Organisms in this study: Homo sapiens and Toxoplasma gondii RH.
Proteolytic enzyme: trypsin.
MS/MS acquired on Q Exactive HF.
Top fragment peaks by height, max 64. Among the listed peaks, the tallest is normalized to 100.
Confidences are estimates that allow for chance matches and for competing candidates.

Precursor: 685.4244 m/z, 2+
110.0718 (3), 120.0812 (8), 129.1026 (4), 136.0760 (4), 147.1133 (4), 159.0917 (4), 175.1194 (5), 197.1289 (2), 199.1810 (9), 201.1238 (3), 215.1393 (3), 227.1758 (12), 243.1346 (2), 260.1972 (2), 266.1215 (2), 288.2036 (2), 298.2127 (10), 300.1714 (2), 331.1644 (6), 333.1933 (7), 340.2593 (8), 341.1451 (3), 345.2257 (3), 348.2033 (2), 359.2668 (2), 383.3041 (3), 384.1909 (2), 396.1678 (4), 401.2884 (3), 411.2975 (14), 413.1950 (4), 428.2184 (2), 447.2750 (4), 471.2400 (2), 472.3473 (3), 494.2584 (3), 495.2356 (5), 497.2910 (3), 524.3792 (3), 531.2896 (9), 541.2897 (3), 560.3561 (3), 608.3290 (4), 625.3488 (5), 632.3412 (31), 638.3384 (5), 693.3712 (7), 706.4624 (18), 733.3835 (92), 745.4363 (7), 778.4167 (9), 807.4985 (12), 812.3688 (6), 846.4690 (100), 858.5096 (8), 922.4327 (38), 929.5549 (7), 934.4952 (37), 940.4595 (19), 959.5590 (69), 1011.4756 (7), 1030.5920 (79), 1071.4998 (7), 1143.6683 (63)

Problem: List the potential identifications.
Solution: LLLALLTTGEIGR
Est. probability: 99%

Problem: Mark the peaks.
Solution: 846.4690 (y8), 733.3835 (y7), 1030.5920 (y10), 959.5590 (y9), 1143.6683 (y11), 632.3412 (y6), 411.2975 (b4), 227.1758 (b2), 298.2127 (int LLA), 531.2896 (y5), 199.1810 (a2), 340.2593 (b3), 175.1194 (y1), 383.3041 (a4), 524.3792 (b5), 345.2257 (y3), 215.1393 (int LT), 197.1289 (int LT-H2O), 243.1346 (int EI)
Apparently also in the isolation window: QHFVLAEDMLEVSGPC(+57.02)LTPHIVLK, charge 4, m/z 684.11; its peaks: 147.1133 (y1), 260.1972 (y2), 359.2668 (y3), 413.1950 (b3), 472.3473 (y4), 625.3488 (b5), 706.4624 (y6), 940.4595 (b8), 1071.4998 (b9)